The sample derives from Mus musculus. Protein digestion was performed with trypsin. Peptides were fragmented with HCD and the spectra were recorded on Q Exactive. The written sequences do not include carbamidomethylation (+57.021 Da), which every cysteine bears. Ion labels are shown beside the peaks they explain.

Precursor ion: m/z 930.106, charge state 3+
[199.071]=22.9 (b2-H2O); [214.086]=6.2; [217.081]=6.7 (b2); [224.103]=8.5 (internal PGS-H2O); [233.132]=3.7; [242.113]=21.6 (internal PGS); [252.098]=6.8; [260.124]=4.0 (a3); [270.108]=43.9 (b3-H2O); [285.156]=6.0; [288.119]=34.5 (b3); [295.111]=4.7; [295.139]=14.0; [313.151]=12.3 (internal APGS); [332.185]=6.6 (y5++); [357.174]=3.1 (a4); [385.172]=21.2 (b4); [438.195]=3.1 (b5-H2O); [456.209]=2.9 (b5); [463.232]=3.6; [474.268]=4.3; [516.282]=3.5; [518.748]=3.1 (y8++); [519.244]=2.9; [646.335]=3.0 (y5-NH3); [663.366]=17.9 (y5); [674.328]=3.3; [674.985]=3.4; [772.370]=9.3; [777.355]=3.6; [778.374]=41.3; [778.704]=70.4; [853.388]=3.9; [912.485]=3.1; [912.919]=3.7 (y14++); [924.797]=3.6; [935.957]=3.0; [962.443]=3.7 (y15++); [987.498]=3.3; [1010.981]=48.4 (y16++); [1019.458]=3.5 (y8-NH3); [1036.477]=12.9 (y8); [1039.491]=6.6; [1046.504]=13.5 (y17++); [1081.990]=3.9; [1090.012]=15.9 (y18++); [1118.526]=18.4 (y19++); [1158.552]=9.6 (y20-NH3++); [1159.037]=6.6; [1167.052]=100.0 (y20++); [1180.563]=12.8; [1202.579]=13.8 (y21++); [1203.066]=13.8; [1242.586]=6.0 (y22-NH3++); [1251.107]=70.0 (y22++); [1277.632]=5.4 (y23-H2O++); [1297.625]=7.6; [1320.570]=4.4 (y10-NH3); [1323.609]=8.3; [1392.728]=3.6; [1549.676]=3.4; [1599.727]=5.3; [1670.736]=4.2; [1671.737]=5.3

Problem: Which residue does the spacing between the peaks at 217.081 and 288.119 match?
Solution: They sit 71.038 apart, and that matches alanine (A) (residue mass 71.037).

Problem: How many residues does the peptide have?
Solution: A total of 25 residues.

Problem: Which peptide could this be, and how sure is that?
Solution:
  (ac)-SSAPAPGSAPVCLTLWDEEDFQGRR (confidence 99%)